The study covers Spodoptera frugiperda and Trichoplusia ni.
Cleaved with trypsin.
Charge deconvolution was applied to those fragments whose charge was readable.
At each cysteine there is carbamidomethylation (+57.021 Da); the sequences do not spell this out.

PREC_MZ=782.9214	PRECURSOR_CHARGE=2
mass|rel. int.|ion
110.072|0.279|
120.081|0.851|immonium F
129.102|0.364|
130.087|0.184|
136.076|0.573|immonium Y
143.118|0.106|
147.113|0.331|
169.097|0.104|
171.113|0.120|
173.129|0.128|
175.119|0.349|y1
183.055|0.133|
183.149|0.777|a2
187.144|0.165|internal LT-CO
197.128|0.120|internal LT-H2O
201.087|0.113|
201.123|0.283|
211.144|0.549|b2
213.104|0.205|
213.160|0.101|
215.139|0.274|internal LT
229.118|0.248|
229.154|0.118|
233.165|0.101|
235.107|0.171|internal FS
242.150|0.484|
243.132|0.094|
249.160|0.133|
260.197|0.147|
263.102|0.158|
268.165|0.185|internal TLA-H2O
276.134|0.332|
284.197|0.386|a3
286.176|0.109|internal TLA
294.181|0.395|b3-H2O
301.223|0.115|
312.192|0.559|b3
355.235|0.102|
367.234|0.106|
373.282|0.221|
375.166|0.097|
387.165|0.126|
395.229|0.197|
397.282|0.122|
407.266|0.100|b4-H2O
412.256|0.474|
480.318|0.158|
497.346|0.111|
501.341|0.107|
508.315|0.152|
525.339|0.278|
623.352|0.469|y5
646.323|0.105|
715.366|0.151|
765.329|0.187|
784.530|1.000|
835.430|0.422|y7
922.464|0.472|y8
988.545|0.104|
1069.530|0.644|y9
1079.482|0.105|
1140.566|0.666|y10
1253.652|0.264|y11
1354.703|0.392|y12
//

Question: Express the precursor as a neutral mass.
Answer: Evaluating 2 × (m/z − 1.00728) gives 1563.828 Da.

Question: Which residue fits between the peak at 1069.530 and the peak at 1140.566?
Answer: The interval measures 71.036 and matches alanine (A), residue mass 71.037.

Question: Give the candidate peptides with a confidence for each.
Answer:
- PLTLAFSPDYTLAR [secure, 99%]